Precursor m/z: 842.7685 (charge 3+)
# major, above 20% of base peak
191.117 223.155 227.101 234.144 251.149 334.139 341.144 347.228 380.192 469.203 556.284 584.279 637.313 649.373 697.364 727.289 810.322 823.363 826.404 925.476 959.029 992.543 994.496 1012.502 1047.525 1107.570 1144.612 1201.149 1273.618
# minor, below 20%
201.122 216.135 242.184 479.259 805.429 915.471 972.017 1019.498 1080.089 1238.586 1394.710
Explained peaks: 191.117 [a2], 201.122 [int(SL)], 216.135 [y2-H2O], 223.155 [int(IH-CO)], 227.101 [int(PE)], 234.144 [y2], 242.184 [int(LK)], 251.149 [int(IH)], 334.139 [b3], 341.144 [int(PEN)], 347.228 [y3], 380.192 [int(HLE)], 469.203 [int(PENQ)], 479.259 [int(DIHL)], 556.284 [a5], 584.279 [b5], 637.313 [y11 2+], 697.364 [b6], 727.289 [int(PENQEE)], 805.429 [y7], 826.404 [b7], 915.471 [y16 2+], 925.476 [b8], 972.017 [y17 2+], 994.496 [b9-H2O], 1012.502 [b9], 1047.525 [y9], 1107.570 [b10-H2O], 1273.618 [y11]
Assignment: AFDIHLEVSLKPENQEETVISK
Confidence in the match: firm
PTMs: none | Monoisotopic mass: 2525.3013 Da | Error: -7.0 ppm | Intensity explained: 80% | Bonds covered: 11 of 21 | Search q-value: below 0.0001 | Protein match: fumarylacetoacetase (Fjoh_3411, A5FED7) | Protein positions: 303-324 | Neutral mass: 2525.284 Da | Order taken from the database: A1-D3, I4-H5, L10-K11, P12-E13, N14-Q15, E16-V19, S21-K22

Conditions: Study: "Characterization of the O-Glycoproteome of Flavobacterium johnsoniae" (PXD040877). The sample was taken from Flavobacterium johnsoniae UW101. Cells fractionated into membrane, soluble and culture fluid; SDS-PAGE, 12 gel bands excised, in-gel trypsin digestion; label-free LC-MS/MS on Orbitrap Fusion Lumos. Experimental condition: strain: UW101; material: soluble fraction; extract: SDS-PAGE gel bands, trypsin digest. The digestion used trypsin. Analysis was carried out on Orbitrap Fusion Lumos.